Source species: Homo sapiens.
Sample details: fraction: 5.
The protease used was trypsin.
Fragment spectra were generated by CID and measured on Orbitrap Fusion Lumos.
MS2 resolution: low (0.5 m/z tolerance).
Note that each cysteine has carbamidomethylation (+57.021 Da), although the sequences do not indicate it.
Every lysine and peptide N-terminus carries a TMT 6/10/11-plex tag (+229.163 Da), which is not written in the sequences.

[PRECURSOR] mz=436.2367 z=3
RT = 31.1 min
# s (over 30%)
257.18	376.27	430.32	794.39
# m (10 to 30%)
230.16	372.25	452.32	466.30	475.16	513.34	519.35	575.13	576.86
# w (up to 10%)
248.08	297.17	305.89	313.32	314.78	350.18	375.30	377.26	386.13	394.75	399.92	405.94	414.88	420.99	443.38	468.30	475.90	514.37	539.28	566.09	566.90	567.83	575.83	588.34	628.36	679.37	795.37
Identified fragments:
mz,ion
376.27,y1
513.34,y2
257.18,y2 2+
628.36,y3
314.78,y3 2+
394.75,y4 2+
468.30,y5 2+
372.25,b2
519.35,b3
679.37,b4
794.39,b5
466.30,b6 2+
430.32,p-H2O 3+
377.26,y1 M+1
514.37,y2 M+1
795.37,b5 M+1
Peptide: AAFCDHK
P(correct): 99%
Modifications: only the fixed ones
Chemical formula: C52[13C]8H93N13[15N]2O15S
Error: -1.7 ppm
Protein match: Receptor-interacting serine/threonine-protein kinase 2 (RIPK2, O43353)
Species: Homo sapiens